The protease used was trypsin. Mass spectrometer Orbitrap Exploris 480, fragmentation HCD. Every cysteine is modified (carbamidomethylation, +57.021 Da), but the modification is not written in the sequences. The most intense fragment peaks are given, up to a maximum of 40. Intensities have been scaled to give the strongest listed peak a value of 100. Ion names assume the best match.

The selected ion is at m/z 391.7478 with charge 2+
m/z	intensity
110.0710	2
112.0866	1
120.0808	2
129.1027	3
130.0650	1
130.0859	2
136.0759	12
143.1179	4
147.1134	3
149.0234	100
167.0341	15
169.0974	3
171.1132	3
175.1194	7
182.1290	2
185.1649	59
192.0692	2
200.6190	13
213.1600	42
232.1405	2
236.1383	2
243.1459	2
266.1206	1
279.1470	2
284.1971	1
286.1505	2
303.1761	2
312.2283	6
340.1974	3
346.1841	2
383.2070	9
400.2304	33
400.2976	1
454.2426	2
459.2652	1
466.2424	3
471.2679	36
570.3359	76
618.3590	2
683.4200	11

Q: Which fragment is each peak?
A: {"175.1194": "y1 +R", "232.1405": "y2 +G", "303.1761": "y3 +A", "400.2304": "y4 +P", "200.6190": "y4^2", "471.2679": "y5 +A", "236.1383": "y5^2", "570.3359": "y6 +V", "683.4200": "y7 +L", "213.1600": "b2 +VL", "312.2283": "b3 +V", "286.1505": "y3-NH3", "383.2070": "y4-NH3", "454.2426": "y5-NH3", "185.1649": "a2", "143.1179": "internal-VA-CO", "169.0974": "internal-AP", "171.1132": "internal-VA", "284.1971": "internal-LVA", "112.0866": "immonium R-NH3"}

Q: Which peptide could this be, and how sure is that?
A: VLVAPAGR (prob. 0.99)

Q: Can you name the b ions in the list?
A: b2 and b3.

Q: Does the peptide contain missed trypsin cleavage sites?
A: Missed sites: 0.

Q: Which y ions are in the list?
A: y1, y2, y3, y4, y5, y6 and y7.